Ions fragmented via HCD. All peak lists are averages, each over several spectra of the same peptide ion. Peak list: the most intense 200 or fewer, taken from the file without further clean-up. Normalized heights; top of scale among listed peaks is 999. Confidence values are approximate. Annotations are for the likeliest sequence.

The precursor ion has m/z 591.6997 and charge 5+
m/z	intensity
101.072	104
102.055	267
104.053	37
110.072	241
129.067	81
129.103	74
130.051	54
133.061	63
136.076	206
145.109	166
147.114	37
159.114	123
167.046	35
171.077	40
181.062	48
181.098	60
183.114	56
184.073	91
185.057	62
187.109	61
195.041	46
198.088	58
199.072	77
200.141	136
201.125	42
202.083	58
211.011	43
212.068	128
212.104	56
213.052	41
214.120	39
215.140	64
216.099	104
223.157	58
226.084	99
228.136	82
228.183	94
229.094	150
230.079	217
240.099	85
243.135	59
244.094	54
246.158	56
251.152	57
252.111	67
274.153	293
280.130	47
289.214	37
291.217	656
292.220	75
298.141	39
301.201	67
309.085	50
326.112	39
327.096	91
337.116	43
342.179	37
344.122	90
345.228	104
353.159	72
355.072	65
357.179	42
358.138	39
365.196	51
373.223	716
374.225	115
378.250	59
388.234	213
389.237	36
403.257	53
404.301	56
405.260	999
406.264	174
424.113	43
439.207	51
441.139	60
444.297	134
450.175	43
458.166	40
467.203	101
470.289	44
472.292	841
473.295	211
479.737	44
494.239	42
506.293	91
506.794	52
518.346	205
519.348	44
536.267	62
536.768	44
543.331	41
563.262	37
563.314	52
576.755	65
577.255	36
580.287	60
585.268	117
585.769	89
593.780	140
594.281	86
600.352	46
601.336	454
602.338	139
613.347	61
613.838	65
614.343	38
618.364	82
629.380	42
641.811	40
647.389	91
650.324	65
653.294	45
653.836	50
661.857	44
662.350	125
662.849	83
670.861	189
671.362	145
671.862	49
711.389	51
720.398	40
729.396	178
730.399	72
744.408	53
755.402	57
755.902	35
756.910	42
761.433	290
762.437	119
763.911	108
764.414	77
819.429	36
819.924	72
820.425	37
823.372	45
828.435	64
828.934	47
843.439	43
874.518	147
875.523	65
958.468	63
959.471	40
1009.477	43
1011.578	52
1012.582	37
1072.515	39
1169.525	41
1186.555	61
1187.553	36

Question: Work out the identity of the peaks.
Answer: 291.217 (y1 +K(itraq4)), 405.260 (y2 +N), 518.346 (y3 +I), 647.389 (y4 +E), 761.433 (y5 +N), 874.518 (y6 +I), 1011.578 (y7 +H), 506.293 (y7(2+)), 563.314 (y8(2+) +N), 613.838 (y9(2+) +T), 670.861 (y10(2+) +N), 720.398 (y11(2+) +V), 763.911 (y12(2+) +S), 828.435 (y13(2+) +E), 274.153 (b1 +(itraq4)-E), 373.223 (b2 +V), 472.292 (b3 +V), 601.336 (b4 +E), 729.396 (b5 +Q), 843.439 (b6 +N), 958.468 (b7 +D), 1072.515 (b8 +N), 1186.555 (b9 +N), 388.234 (y2-NH3), 629.380 (y4-H2O), 744.408 (y5-NH3), 661.857 (y10-H2O(2+)), 662.350 (y10-NH3(2+)), 755.402 (y12-NH3(2+)), 819.429 (y13-H2O(2+)), 819.924 (y13-NH3(2+)), 711.389 (b5-H2O), 1169.525 (b9-NH3), 246.158 (a1), 345.228 (a2), 444.297 (a3), 159.114 (internal-SV-CO), 187.109 (internal-SV), 198.088 (internal-NT-H2O), 200.141 (internal-NI-CO), 202.083 (internal-ND-CO), 214.120 (internal-VN), 215.140 (internal-IE-CO), 216.099 (internal-NT), 223.157 (internal-HI-CO), 226.084 (internal-NE-H2O), 228.136 (internal-NI), 229.094 (internal-NN), 230.079 (internal-ND), 243.135 (internal-IE), 244.094 (internal-NE), 251.152 (internal-HI), 252.111 (internal-NH), 342.179 (internal-NNI), 344.122 (internal-NDN), 353.159 (internal-TNH), 357.179 (internal-VEQ), 358.138 (internal-QND), 365.196 (internal-NHI), 458.166 (internal-NDNN), 467.203 (internal-NTNH), 494.239 (internal-HINE), 101.072 (imm Q), 102.055 (imm E), 110.072 (imm H), 145.109 (intact tag), 292.220 (y1 M+1), 374.225 (b2 M+1), 389.237 (y2-NH3 M+1), 406.264 (y2 M+1), 473.295 (b3 M+1), 506.794 (y7(2+) M+1), 519.348 (y3 M+1), 602.338 (b4 M+1), 614.343 (y9(2+) M+1), 662.849 (y10-NH3(2+) M+1), 671.362 (y10(2+) M+1), 671.862 (y10(2+) M+2), 730.399 (b5 M+1), 755.902 (y12-NH3(2+) M+1), 762.437 (y5 M+1), 764.414 (y12(2+) M+1), 820.425 (y13-NH3(2+) M+1), 828.934 (y13(2+) M+1), 875.523 (y6 M+1), 959.471 (b7 M+1), 1012.582 (y7 M+1), 1187.553 (b9 M+1)

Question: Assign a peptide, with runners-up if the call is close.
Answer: (itraq4)-EVVEQNDNNIESVNTNHINEINK(itraq4)
Posterior probability: 0.99

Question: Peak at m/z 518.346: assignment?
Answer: You are looking at y3 at m/z 518.346, which corresponds to the last 3 residues (INK), charge 1+.

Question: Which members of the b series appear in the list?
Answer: b1, b2, b3, b4, b5, b6, b7, b8 and b9.

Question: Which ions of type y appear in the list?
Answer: y1, y2, y3, y4, y5, y6, y7, y8, y9, y10, y11, y12 and y13.